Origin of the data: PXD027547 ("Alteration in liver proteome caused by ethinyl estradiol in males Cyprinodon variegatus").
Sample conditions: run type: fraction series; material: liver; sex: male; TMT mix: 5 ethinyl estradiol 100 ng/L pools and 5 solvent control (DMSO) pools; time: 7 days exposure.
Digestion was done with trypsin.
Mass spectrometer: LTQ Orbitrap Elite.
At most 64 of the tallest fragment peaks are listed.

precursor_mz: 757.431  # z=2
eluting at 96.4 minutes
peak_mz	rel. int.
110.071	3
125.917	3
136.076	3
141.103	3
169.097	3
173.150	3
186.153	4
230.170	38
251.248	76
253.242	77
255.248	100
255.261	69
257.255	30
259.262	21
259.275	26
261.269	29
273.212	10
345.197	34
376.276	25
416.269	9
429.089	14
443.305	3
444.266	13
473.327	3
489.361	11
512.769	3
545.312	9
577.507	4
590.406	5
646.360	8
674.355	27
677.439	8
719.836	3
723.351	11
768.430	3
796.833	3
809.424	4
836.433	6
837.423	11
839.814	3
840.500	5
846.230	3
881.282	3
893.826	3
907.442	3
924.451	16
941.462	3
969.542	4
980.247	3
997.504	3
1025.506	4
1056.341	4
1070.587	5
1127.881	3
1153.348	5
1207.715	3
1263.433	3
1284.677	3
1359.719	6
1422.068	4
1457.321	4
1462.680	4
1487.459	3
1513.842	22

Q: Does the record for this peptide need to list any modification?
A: Yes (a TMT 6/10/11-plex tag on the N-terminus and a TMT 6/10/11-plex tag on K9).

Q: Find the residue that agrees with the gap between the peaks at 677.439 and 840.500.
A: The separation is 163.061, consistent with tyrosine (Y) at residue mass 163.063.

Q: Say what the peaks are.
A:
376.276 → y1
489.361 → y2
590.406 → y3
677.439 → y4
840.500 → y5
969.542 → y6
1070.587 → y7
345.197 → b1
444.266 → b2
545.312 → b3
674.355 → b4
837.423 → b5
924.451 → b6
1025.506 → b7
416.269 → a2
646.360 → a4
809.424 → a5
997.504 → a7
1513.842 → precursor
136.076 → Y immonium
230.170 → tag ion

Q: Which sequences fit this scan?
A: [TMT6plex]-DVTEYSTIK[TMT6plex] - 0.99

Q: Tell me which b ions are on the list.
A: b1, b2, b3, b4, b5, b6 and b7.